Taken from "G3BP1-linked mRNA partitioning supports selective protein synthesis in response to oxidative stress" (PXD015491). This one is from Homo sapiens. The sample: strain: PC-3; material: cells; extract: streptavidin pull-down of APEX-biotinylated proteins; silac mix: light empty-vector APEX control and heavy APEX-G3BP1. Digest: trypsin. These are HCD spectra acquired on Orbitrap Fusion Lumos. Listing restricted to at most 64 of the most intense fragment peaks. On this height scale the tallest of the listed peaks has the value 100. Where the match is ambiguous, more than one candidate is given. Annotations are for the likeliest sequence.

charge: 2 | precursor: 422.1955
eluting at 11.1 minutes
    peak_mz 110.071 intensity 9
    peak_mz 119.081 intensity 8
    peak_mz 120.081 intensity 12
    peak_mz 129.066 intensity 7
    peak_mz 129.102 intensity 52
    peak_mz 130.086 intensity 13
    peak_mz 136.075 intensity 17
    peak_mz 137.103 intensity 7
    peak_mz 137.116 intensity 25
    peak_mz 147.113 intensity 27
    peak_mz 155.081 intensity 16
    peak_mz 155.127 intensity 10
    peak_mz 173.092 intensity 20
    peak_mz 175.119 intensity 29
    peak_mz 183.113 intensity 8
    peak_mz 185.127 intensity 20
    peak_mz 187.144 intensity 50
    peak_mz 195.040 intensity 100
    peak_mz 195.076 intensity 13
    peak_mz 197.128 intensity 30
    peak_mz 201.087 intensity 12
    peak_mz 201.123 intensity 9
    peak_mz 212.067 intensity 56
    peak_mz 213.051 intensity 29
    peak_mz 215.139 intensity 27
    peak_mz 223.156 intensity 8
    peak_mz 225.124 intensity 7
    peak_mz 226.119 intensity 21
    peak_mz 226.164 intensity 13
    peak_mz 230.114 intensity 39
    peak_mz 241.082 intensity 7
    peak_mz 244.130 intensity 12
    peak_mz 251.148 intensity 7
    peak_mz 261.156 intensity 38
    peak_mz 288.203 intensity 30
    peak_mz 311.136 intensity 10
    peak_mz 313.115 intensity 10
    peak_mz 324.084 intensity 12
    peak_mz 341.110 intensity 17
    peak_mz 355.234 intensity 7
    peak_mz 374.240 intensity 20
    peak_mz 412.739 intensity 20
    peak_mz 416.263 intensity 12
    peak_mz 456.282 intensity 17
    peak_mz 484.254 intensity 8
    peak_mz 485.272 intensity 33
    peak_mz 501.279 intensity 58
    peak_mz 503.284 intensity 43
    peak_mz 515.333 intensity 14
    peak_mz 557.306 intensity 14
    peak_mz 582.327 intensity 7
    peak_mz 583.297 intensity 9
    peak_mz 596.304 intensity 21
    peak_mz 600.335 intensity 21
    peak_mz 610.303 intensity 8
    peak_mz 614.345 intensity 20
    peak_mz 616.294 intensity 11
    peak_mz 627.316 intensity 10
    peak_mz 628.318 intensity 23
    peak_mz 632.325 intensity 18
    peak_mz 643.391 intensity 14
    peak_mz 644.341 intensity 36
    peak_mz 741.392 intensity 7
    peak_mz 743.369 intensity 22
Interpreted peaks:
147.11	y1+
261.16	y2+
374.24	y3+
503.28	y4+
632.33	y5+
212.07	b2+
341.11	b3+
129.10	y1-H2O+
130.09	y1-NH3+
244.13	y2-NH3+
485.27	y4-H2O+
195.04	b2-NH3+
324.08	b3-NH3+
313.12	a3+
Peptide call: ND[Dehydrated]EELNK
Confidence in the match: 0.85
Could also be: none
Theoretical neutral mass: 842.3770 Da
Error: -0.7 ppm
Matched intensity: 34%
Bond coverage: 5 of 6
Precursor neutral mass: 842.376 Da
Order not shown by the fragments: N1-D2